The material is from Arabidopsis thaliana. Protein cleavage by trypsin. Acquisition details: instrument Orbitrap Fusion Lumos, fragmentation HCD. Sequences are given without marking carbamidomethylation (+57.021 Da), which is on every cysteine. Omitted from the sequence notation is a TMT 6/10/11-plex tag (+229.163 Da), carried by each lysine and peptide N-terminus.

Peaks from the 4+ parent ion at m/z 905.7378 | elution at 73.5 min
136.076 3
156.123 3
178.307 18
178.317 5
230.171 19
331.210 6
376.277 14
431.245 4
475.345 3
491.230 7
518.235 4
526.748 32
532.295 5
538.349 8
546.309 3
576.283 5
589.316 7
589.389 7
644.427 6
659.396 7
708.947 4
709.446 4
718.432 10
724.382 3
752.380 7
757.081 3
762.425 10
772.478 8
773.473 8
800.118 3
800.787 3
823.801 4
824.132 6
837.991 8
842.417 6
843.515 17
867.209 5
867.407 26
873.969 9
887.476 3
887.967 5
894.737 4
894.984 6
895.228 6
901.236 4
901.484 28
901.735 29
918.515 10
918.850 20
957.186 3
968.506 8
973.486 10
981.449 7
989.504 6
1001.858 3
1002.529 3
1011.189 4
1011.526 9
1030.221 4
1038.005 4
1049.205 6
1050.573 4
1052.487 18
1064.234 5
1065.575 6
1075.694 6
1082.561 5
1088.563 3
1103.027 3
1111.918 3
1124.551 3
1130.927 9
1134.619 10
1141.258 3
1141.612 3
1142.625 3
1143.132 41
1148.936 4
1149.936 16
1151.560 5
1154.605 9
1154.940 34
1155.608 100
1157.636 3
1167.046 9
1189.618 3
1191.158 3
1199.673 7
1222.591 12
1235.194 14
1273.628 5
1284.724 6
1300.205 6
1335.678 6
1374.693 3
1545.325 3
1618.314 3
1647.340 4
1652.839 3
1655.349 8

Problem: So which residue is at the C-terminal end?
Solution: Residue: lysine (K).

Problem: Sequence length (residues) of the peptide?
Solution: The peptide is 29 residues long.

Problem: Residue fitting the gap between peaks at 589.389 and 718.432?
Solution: Observed 129.043, residue mass 129.043, matched to glutamate (E).

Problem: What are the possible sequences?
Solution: GGSTGYDNAVALPAGGRGDEEELVKENVK
Assignment confidence: 0.99
Next best: none close

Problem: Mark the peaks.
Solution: 136.076 immonium Y; 230.171 intact tag; 376.277 y1; 431.245 b3; 475.345 y2; 532.295 b4; 538.349 y5++; 589.316 b5; 589.389 y3; 644.427 y7++; 708.947 y8++; 709.446 y8++ 13C; 718.432 y4; 724.382 a6; 752.380 b6; 762.425 y17+++; 773.473 y9++; 800.118 y18+++; 823.801 y19+++; 824.132 y19+++ 13C; 837.991 y10++; 867.407 b7; 901.236 parent-H2O++++; 901.484 parent-NH3++++; 901.735 parent-NH3++++ 13C; 918.515 y22+++; 918.850 y22+++ 13C; 973.486 b19++; 981.449 b8; 1011.189 b26+++; 1011.526 b26+++ 13C; 1030.221 y25+++; 1038.005 b20++; 1049.205 b27+++; 1050.573 y15-NH3++; 1052.487 b9; 1075.694 y5; 1111.918 y28+++; 1134.619 y17-NH3++; 1143.132 y17++; 1151.560 b10; 1167.046 b22++; 1191.158 y18-NH3++; 1199.673 y18++; 1222.591 b11; 1235.194 y19++; 1284.724 y20++; 1335.678 b12

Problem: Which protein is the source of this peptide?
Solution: Oxygen-evolving enhancer protein 1-1, chloroplastic (PSBO1, P23321), residues 248 to 276.

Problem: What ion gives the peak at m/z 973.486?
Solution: m/z: 973.486 | Ion: b19++ | Description: the first 19 residues (GGSTGYDNAVALPAGGRGD), charge 2+

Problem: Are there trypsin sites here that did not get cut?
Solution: After R17 and K25; 2 in total.

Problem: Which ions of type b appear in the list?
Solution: b3, b4, b5, b6, b7, b8, b9, b10, b11, b12, b19, b20, b22, b26 and b27.